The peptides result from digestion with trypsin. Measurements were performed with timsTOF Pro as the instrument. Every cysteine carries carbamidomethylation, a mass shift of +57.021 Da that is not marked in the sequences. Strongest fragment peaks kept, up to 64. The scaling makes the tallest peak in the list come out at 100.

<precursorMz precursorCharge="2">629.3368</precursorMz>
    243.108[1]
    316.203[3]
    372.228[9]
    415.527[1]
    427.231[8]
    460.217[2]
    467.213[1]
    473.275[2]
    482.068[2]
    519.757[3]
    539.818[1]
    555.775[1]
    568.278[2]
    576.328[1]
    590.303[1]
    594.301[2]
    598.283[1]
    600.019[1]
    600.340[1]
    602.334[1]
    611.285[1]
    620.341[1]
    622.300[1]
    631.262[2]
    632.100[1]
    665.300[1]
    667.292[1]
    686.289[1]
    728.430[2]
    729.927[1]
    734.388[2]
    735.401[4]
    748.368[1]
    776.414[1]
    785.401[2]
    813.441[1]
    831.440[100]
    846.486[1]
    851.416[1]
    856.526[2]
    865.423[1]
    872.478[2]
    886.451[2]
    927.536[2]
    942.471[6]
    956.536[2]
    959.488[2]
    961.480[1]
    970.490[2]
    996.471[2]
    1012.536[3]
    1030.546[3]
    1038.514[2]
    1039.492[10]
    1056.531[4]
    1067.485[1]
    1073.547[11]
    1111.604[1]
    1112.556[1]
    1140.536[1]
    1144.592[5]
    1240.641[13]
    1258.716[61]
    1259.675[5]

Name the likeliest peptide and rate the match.
LANQPGGFTPQK (very strong, 99%)

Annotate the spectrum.
831.44 y8+
1073.55 y10+
372.23 y3+
427.23 b4+
942.47 y9-NH3+
1144.59 y11+
1056.53 y10-NH3+
473.28 y4+
886.45 b9+
785.40 b8+
959.49 y9+
734.39 y7+
620.34 y5+
602.33 y5-H2O+
243.11 internal NQ
813.44 y8-H2O+

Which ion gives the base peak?
m/z 831.440 is labelled y8+, which refers to the last 8 residues (PGGFTPQK), charge 1+.

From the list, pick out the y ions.
y3, y4, y5, y7, y8, y9, y10 and y11.

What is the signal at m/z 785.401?
m/z: 785.401 | Ion: b8+ | Description: the first 8 residues (LANQPGGF), charge 1+

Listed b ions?
b4, b8 and b9.